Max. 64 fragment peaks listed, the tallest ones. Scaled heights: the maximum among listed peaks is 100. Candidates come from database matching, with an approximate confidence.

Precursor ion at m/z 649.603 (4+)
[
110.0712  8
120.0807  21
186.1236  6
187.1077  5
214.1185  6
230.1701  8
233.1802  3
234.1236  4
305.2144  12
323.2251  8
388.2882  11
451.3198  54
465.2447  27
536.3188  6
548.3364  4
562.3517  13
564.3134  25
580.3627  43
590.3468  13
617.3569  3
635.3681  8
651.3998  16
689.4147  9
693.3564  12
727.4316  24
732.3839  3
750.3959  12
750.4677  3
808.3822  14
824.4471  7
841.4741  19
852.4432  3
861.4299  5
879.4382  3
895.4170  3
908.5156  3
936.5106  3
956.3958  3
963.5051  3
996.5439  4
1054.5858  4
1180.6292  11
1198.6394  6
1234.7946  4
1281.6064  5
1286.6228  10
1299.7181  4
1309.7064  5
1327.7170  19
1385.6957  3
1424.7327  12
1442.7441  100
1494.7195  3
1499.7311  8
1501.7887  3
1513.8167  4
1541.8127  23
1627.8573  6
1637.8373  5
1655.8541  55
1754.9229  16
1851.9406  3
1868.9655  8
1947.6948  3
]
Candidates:
* [TMTpro]-C[Carbamidomethyl]VEDSK[TMTpro]DVNVNFEK[TMTpro]: high
Monoisotopic mass: 2594.3832 Da; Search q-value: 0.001; Cleavage: one end was not made by the enzyme; Order not shown by the fragments: none
Annotation: y(1) = 451.3198 | y(2) = 580.3627 | y(3) = 727.4316 | y(4) = 841.4741 | y(6) = 1054.5858 | b(1) = 465.2447 | b(2) = 564.3134 | b(3) = 693.3564 | b(4) = 808.3822 | b(5) = 895.4170 | b(6) = 1327.7170 | b(7) = 1442.7441 | b(8) = 1541.8127 | b(9) = 1655.8541 | b(10) = 1754.9229 | b(11) = 1868.9655 | y(2)-H2O = 562.3517 | y(4)-NH3 = 824.4471 | b(6)-H2O = 1309.7064 | b(7)-H2O = 1424.7327 | b(9)-H2O = 1637.8373 | b(11)-NH3 = 1851.9406 | a(2) = 536.3188 | a(6) = 1299.7181 | a(8) = 1513.8167 | a(9) = 1627.8573 | int(VN-CO) = 186.1236 | int(VN) = 214.1185 | int(K[TMTpro]D) = 548.3364 | int(DSK[TMTpro]-H2O) = 617.3569 | int(DSK[TMTpro]) = 635.3681 | int(DSK[TMTpro]D) = 750.3959 | imm. F = 120.0807 | cleaved tag = 305.2144

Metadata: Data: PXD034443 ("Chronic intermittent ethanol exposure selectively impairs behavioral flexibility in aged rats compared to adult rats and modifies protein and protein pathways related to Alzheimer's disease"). Source organism: Rattus norvegicus. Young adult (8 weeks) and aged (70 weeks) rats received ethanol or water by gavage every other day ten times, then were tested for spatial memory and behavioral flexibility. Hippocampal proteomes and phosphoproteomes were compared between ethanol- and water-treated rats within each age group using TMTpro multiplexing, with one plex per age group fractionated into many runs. Experimental condition: material: hippocampus; time: young adult (8 weeks old at start); tmt mix: ethanol gavage and water gavage rats; fraction: 22. Cleavage enzyme: trypsin. The instrument was Q Exactive HF.